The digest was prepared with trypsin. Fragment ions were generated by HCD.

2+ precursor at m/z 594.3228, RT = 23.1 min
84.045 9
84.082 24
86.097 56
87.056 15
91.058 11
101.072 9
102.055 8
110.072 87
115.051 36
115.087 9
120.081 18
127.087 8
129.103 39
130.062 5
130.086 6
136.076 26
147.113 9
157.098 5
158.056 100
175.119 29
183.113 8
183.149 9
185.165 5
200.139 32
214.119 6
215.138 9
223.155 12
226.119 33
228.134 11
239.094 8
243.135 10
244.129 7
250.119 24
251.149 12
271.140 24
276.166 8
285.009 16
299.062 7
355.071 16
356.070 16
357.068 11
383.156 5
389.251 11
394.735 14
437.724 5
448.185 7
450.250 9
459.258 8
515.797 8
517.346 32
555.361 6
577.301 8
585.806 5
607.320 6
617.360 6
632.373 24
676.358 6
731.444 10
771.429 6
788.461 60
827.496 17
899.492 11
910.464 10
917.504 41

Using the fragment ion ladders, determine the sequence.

The precursor is at m/z 594.3228, its charge is 2+, and its neutral mass is 1186.631 Da.

Beginning at water plus a proton (19.018), read the y ions from the C-terminus:
y1 175.119: +156.101 = R
y2 276.166: +101.047 = T
y3 389.251: +113.085 = L/I
y4 517.346: +128.095 = K
y5 632.373: +115.027 = D
y6 731.444: +99.071 = V
y7 788.461: +57.017 = G
y8 917.504: +129.043 = E
Last y ion to MH+: 270.13 = possibly N + R

b series read N-terminus first; origin at a proton (1.007):
b1 158.056: +157.049 = N with the terminal +43.01
b2 271.140: +113.084 = L/I

The assignment is (carb)-NIEGVDKLTR, and calculation gives its mass as 1186.631 Da. Caveat: nothing in these steps tells L from I.

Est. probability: 0.99
Ion assignments:
158.06  b1
788.46  y7
86.10  imm(L/I)
917.50  y8
129.10  int. GV-28
517.35  y4
175.12  y1
84.08  imm(K-17)
271.14  b2
632.37  y5
87.06  imm(N)
394.74  y7(2+)
899.49  y8-18
389.25  y3
243.14  int. IE
731.44  y6
215.14  int. LT
84.05  imm(E-18)
450.25  y8-18(2+)
102.06  imm(E)
459.26  y8(2+)
276.17  y2
515.80  y9(2+)
244.13  int. DK
771.43  y7-17
585.81  p-17(2+)
383.16  b3-17
130.06  a1
157.10  int. GV